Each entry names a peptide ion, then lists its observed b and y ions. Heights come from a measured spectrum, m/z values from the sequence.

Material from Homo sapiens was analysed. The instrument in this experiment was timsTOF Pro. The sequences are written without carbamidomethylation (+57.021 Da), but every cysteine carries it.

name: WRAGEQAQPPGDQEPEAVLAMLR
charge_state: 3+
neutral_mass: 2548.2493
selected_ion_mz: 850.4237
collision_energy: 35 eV
mz_values: [288.203, 400.196, 419.243, 464.225, 490.281, 500.286, 512.752, 600.289, 603.365, 702.433, 711.331, 728.347, 773.470, 775.853, 799.385, 811.914, 888.900, 902.513, 924.419, 927.443, 999.566, 1024.496, 1066.014, 1128.608, 1131.534, 1256.667]
intensity_values: [0.23, 0.54, 0.62, 0.40, 0.18, 0.72, 0.39, 0.19, 0.62, 0.34, 0.79, 0.28, 0.35, 0.66, 0.30, 0.87, 0.50, 0.17, 1.00, 0.74, 0.70, 0.14, 0.32, 0.16, 0.92, 0.13]
ann: ["y2", "b7^2", "y3", "b8^2", "y4", "y9^2", "b9^2", "b5", "y5", "y6", "b13^2", "b6", "y7", "b14^2", "b7", "y15^2", "b16^2", "y8", "b17^2", "b8", "y9", "b9", "b20^2", "y10", "b21^2", "y11"]

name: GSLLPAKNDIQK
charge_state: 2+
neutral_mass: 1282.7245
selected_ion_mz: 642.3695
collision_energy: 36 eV
mz_values: [371.229, 503.282, 667.414, 896.484, 913.510]
intensity_values: [0.97, 0.79, 0.46, 1.00, 0.26]
ann: ["b4", "y4", "b7", "b9", "y8"]

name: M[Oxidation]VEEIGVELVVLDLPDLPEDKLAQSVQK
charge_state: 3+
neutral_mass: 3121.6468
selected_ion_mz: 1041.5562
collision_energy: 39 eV
mz_values: [376.154, 461.272, 505.196, 589.330, 618.280, 621.838, 660.367, 675.302, 735.894, 774.370, 784.420, 840.962, 898.475, 901.547, 903.413, 955.017, 1004.552, 1016.497, 1016.573, 1054.086, 1110.628, 1175.149, 1214.634, 1224.683, 1253.194, 1309.736, 1355.753, 1374.257, 1438.779]
intensity_values: [1.00, 0.43, 0.65, 0.29, 0.79, 0.77, 0.43, 0.34, 0.72, 0.63, 0.67, 0.05, 0.45, 0.51, 0.05, 0.64, 0.35, 0.41, 0.32, 0.35, 0.38, 0.54, 0.37, 0.18, 0.27, 0.32, 0.11, 0.12, 0.40]
ann: ["b3", "y4", "b4", "y5", "b5", "y11^2", "y6", "b6", "y13^2", "b7", "y14^2", "y15^2", "y16^2", "y8", "b8", "y17^2", "y18^2", "b9", "y9", "y19^2", "y20^2", "y21^2", "b11", "y22^2", "y23^2", "y24^2", "y12", "y25^2", "y26^2"]

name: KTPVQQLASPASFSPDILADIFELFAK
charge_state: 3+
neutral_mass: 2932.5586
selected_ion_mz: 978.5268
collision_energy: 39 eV
mz_values: [525.801, 746.408, 789.924, 795.472, 827.925, 866.509, 867.497, 884.467, 942.493, 953.541, 982.524, 991.019, 1034.042, 1050.594, 1053.562, 1121.631, 1166.646, 1355.732, 1578.841]
intensity_values: [0.76, 1.00, 0.55, 0.38, 0.72, 0.43, 0.68, 0.52, 0.51, 0.44, 0.49, 0.82, 0.68, 0.21, 0.45, 0.54, 0.62, 0.38, 0.26]
ann: ["b10^2", "y13^2", "y14^2", "b7", "b16^2", "b8", "y7", "b17^2", "y17^2", "b9", "y8", "y18^2", "b20^2", "b10", "y9", "b11", "y10", "b13", "y14"]

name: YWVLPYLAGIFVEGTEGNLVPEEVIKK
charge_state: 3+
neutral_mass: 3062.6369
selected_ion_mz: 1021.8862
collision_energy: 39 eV
mz_values: [350.150, 449.218, 562.302, 659.355, 842.498, 1029.560, 1065.078, 1121.620, 1176.645, 1203.152, 1251.678, 1308.220, 1357.754]
intensity_values: [1.00, 0.84, 0.33, 0.36, 0.18, 0.52, 0.44, 0.59, 0.16, 0.33, 0.20, 0.33, 0.52]
ann: ["b2", "b3", "b4", "b5", "y7", "y19^2", "y20^2", "y21^2", "b10", "y22^2", "y23^2", "y24^2", "y25^2"]

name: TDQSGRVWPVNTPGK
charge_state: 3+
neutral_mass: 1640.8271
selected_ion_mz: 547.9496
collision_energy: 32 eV
mz_values: [217.082, 301.187, 402.235, 499.277, 516.278, 615.346, 645.295, 649.354, 712.399, 713.383, 744.363, 770.897, 898.478, 1297.701]
intensity_values: [0.95, 1.00, 0.89, 0.63, 0.83, 0.93, 0.90, 0.74, 0.68, 0.83, 0.38, 0.95, 0.10, 0.53]
ann: ["b2", "y3", "y4", "y9^2", "y5", "y6", "b6", "y12^2", "y7", "y13^2", "b7", "y14^2", "y8", "y12"]

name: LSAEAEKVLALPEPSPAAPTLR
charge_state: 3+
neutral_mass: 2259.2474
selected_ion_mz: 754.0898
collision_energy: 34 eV
mz_values: [401.203, 486.303, 568.309, 601.283, 628.378, 725.430, 895.015, 909.515, 930.533, 941.530, 1012.567, 1038.558, 1125.651, 1135.611, 1351.747]
intensity_values: [0.78, 0.45, 1.00, 0.94, 0.52, 0.56, 0.15, 0.69, 0.63, 0.46, 0.48, 0.08, 0.35, 0.48, 0.52]
ann: ["b4", "y4", "y11^2", "b6", "y6", "y7", "y17^2", "y9", "y18^2", "b9", "b10", "y10", "b11", "y11", "b13"]

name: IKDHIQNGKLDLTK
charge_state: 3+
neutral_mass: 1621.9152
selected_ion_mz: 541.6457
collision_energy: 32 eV
mz_values: [248.160, 357.213, 476.271, 494.272, 508.790, 589.356, 607.356, 631.846, 633.862, 691.375, 735.415, 755.423, 774.472, 849.458, 888.515, 906.479, 1016.573]
intensity_values: [0.79, 0.97, 0.75, 0.84, 0.75, 0.22, 0.72, 0.61, 0.68, 0.52, 0.38, 1.00, 0.84, 0.44, 0.57, 0.14, 0.60]
ann: ["y2", "b3", "y4", "b4", "y9^2", "y5", "b5", "b11^2", "y11^2", "y12^2", "b6", "y13^2", "y7", "b7", "y8", "b8", "y9"]

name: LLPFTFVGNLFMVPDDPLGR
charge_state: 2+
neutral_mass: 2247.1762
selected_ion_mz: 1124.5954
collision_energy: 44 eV
mz_values: [572.344, 719.413, 769.384, 818.481, 868.452, 989.545, 999.493, 1146.561, 1380.738, 1676.846]
intensity_values: [0.51, 0.15, 1.00, 0.36, 0.69, 0.27, 0.39, 0.39, 0.34, 0.23]
ann: ["b5", "b6", "y7", "b7", "y8", "b9", "y9", "y10", "b12", "y15"]

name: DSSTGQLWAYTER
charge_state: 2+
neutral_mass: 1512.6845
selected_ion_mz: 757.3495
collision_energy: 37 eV
mz_values: [405.209, 448.167, 568.273, 639.310, 689.310, 825.389, 875.389, 938.473, 1123.553]
intensity_values: [0.82, 0.71, 0.51, 0.61, 1.00, 0.89, 0.56, 0.44, 0.41]
ann: ["y3", "b5", "y4", "y5", "b7", "y6", "b8", "y7", "y9"]

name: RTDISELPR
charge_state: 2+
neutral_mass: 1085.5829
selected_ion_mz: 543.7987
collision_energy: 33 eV
mz_values: [385.256, 514.298, 601.330, 702.342, 714.414, 815.426, 912.479]
intensity_values: [1.00, 0.52, 0.69, 0.47, 0.88, 0.74, 0.42]
ann: ["y3", "y4", "y5", "b6", "y6", "b7", "b8"]

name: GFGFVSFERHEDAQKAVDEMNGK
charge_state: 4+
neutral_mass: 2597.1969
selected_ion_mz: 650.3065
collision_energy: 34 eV
mz_values: [262.119, 318.177, 432.200, 449.218, 496.247, 508.255, 578.260, 693.287, 786.360, 792.356, 863.393, 864.410, 1045.982, 1095.516]
intensity_values: [0.83, 0.49, 0.72, 0.57, 0.57, 0.43, 1.00, 0.10, 0.26, 0.75, 0.43, 0.53, 0.60, 0.51]
ann: ["b3", "y3", "y8^2", "y4", "y9^2", "b5", "y5", "y6", "y14^2", "y7", "y8", "y15^2", "y18^2", "y19^2"]

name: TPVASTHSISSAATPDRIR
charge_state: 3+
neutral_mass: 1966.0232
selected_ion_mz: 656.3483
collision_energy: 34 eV
mz_values: [298.176, 379.219, 444.304, 537.289, 557.293, 570.288, 593.831, 637.347, 656.331, 705.876, 756.400, 757.432, 781.384, 799.916, 835.434, 884.969, 933.495]
intensity_values: [0.35, 0.87, 0.49, 0.38, 0.75, 0.76, 0.92, 0.49, 1.00, 0.88, 0.70, 0.36, 0.28, 0.53, 0.60, 0.72, 0.54]
ann: ["b3", "y6^2", "y3", "y10^2", "b6", "b12^2", "y11^2", "y12^2", "b14^2", "y13^2", "y14^2", "y6", "b8", "y15^2", "y16^2", "y17^2", "y18^2"]